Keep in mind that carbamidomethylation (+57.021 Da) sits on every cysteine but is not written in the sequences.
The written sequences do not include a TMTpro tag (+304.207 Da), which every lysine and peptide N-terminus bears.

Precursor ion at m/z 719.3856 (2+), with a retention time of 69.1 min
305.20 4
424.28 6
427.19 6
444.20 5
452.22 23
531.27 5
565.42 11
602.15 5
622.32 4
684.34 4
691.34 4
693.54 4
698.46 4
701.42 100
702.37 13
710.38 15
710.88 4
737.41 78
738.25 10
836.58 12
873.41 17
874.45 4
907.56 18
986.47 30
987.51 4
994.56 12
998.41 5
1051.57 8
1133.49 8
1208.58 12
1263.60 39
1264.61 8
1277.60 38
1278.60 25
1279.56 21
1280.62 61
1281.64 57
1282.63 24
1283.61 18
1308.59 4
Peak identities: 444.20: y4, 531.27: y5, 602.15: y6, 701.42: y7, 873.41: y9, 986.47: y10, 452.22: b1, 565.42: b2, 622.32: b3, 737.41: b4, 836.58: b5, 907.56: b6, 994.56: b7, 1051.57: b8, 1263.60: b10, 427.19: y4-NH3, 684.34: y7-NH3, 424.28: a1, 710.38: precursor-H2O++, 702.37: y7 isotope, 738.25: b4 isotope, 874.45: y9 isotope, 987.51: y10 isotope, 1264.61: b10 isotope
Call: FLGDVASGPDR - 99%
Bond coverage: 9 of 10
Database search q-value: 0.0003
Protein match: Siderophore synthetase superfamily, group A, Siderophore synthetase large component, acetyltransferase (KY5_5927, A0A291QHM7)
Protein's organism: Streptomyces formicae
Precursor neutral mass: 1436.757 Da
Order taken from the database: P9-D10

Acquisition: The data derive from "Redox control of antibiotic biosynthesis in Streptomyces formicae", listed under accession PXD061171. Organism: Streptomyces formicae. Sample conditions: material: whole-cell biomass; medium: SFM agar; time: 5 days growth. Proteolysis: trypsin. Tandem mass spectra were obtained on Orbitrap Eclipse by means of CID fragmentation. Fragment masses are of low resolution, good to about 0.5 m/z.